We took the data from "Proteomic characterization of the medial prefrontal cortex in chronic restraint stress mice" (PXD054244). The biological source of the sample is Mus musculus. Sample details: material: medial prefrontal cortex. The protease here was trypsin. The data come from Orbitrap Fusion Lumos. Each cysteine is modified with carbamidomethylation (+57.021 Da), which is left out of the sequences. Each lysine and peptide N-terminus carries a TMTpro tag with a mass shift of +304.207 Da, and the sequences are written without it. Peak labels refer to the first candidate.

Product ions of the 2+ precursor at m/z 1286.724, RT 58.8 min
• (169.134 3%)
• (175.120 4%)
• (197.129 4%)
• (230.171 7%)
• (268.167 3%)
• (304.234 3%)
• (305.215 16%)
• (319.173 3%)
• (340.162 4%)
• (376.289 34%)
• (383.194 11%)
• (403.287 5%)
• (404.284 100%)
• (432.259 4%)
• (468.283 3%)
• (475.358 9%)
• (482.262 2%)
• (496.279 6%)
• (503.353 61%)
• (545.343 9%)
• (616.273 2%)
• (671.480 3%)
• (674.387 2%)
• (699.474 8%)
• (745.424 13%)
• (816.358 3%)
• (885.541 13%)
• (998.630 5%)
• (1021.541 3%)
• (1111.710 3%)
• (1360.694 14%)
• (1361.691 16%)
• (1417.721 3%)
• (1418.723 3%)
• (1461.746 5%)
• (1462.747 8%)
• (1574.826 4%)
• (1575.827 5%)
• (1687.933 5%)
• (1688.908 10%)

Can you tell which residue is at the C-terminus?
R, arginine.

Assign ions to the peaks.
y1 +R 175.12 | y3 +SG 319.17 | y4 +L 432.26 | y5 +L 545.34 | y6 +E 674.39 | y7 +A 745.42 | y9 +FE 1021.54 | y12 +PNQ 1360.69 | y13 +T 1461.75 | y14 +I 1574.83 | b1 +V 404.28 | b2 +V 503.35 | b4 +PV 699.47 | b6 +AD 885.54 | b7 +I 998.63 | b8 +I 1111.71 | a1 376.29 | a2 475.36 | a4 671.48 | int(VP-CO) 169.13 | int(VP) 197.13 | int(PVA) 268.17 | int(PNQ) 340.16 | int(PVAD) 383.19 | int(PVADI) 496.28 | int(PNQFE) 616.27 | whole tag 305.22 | y12 M+1 1361.69 | y13 M+1 1462.75 | y14 M+1 1575.83

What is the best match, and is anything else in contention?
{"VVPVADIITPNQFEAELLSGR": "99%"}

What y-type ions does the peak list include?
y1, y3, y4, y5, y6, y7, y9, y12, y13 and y14.

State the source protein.
Pyridoxal kinase (Pdxk, Q8K183), residues 140 to 160.